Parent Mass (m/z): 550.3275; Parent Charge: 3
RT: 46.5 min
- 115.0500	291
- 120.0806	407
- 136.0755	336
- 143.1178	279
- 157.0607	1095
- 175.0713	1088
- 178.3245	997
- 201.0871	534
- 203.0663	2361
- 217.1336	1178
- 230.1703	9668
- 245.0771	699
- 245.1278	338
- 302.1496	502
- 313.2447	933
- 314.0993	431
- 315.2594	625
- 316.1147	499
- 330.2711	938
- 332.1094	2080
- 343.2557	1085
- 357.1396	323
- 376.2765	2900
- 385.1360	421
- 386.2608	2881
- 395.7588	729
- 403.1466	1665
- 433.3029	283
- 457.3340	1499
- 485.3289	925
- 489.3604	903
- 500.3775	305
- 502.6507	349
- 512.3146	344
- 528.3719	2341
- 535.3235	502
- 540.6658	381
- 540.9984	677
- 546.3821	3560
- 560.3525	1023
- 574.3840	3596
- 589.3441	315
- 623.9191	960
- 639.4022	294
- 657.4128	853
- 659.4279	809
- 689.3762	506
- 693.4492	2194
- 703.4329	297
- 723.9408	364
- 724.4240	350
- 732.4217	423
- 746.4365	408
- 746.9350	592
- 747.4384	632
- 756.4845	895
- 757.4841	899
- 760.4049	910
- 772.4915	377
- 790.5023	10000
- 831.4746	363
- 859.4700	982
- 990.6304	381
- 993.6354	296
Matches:
* SDEAVK(tmt)PFGLK(tmt), 99%
Monoisotopic mass: 1647.9602 Da | Explained intensity: 69% | Backbone bonds with an ion: 9 of 10 | Taxon: Homo sapiens | Stretches of unproven order: S1-D2
Labelled peaks:
- 115.0500	291 = n/a
- 120.0806	407 = Imm-F
- 136.0755	336 = n/a
- 143.1178	279 = n/a
- 157.0607	1095 = n/a
- 175.0713	1088 = a2
- 178.3245	997 = n/a
- 201.0871	534 = internal-EA
- 203.0663	2361 = b2
- 217.1336	1178 = internal-PF-CO
- 230.1703	9668 = whole tag
- 245.0771	699 = internal-DE
- 245.1278	338 = internal-PF
- 302.1496	502 = internal-PFG
- 313.2447	933 = n/a
- 314.0993	431 = b3-H2O
- 315.2594	625 = n/a
- 316.1147	499 = internal-DEA
- 330.2711	938 = n/a
- 332.1094	2080 = b3
- 343.2557	1085 = n/a
- 357.1396	323 = n/a
- 376.2765	2900 = y1
- 385.1360	421 = b4-H2O
- 386.2608	2881 = n/a
- 395.7588	729 = y5²⁺
- 403.1466	1665 = b4
- 433.3029	283 = n/a
- 457.3340	1499 = internal-VK(tmt)
- 485.3289	925 = n/a
- 489.3604	903 = y2
- 500.3775	305 = n/a
- 502.6507	349 = n/a
- 512.3146	344 = n/a
- 528.3719	2341 = y3-H2O
- 535.3235	502 = n/a
- 540.6658	381 = n/a
- 540.9984	677 = n/a
- 546.3821	3560 = y3
- 560.3525	1023 = n/a
- 574.3840	3596 = y6²⁺
- 589.3441	315 = n/a
- 623.9191	960 = y7²⁺
- 639.4022	294 = n/a
- 657.4128	853 = internal-EAVK(tmt)
- 659.4279	809 = n/a
- 689.3762	506 = n/a
- 693.4492	2194 = y4
- 703.4329	297 = n/a
- 723.9408	364 = n/a
- 724.4240	350 = n/a
- 732.4217	423 = n/a
- 746.4365	408 = n/a
- 746.9350	592 = n/a
- 747.4384	632 = n/a
- 756.4845	895 = n/a
- 757.4841	899 = n/a
- 760.4049	910 = n/a
- 772.4915	377 = n/a
- 790.5023	10000 = y5
- 831.4746	363 = a6
- 859.4700	982 = b6
- 990.6304	381 = n/a
- 993.6354	296 = n/a

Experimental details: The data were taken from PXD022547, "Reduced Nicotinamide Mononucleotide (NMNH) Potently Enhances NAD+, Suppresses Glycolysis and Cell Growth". The sample was sourced from Homo sapiens. Experimental condition: material: cultured cells. Enzymatic digestion was performed using trypsin. MS instrument: Orbitrap Fusion Lumos | fragmentation: HCD.